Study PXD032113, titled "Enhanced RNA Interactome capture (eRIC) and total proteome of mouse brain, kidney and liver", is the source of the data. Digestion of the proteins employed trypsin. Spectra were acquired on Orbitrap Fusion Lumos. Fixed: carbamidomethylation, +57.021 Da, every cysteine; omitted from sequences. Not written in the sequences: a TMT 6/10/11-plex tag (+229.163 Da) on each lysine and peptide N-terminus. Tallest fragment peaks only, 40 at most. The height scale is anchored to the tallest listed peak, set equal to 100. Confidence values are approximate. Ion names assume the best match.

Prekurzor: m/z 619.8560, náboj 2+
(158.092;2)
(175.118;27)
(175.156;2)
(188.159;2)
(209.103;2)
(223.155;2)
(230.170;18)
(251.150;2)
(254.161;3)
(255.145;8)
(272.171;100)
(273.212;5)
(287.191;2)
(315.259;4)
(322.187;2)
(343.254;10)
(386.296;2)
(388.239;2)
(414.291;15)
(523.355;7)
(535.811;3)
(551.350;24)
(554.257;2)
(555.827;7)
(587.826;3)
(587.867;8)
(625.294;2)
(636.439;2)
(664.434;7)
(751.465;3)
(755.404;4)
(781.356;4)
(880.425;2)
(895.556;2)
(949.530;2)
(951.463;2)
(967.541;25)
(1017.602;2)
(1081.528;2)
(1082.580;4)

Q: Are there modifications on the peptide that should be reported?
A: The answer is no.

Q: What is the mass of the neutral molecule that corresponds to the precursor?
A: 1237.697 Da, found by subtracting 1.00728 from the m/z and multiplying the difference by 2.

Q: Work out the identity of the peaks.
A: 158.092 is y1-NH3; 175.118 is y1; 209.103 is int. AH; 223.155 is int. HI-CO; 230.170 is tag ion; 251.150 is int. HI; 254.161 is y2-H2O; 255.145 is y2-NH3; 272.171 is y2; 315.259 is a1; 322.187 is int. AHI; 343.254 is b1; 386.296 is a2; 414.291 is b2; 523.355 is a3; 551.350 is b3; 636.439 is a4; 664.434 is b4; 751.465 is b5; 949.530 is b7-H2O; 967.541 is b7

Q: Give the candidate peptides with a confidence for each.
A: LAHISTDPR, 0.99

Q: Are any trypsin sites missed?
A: Count: 0.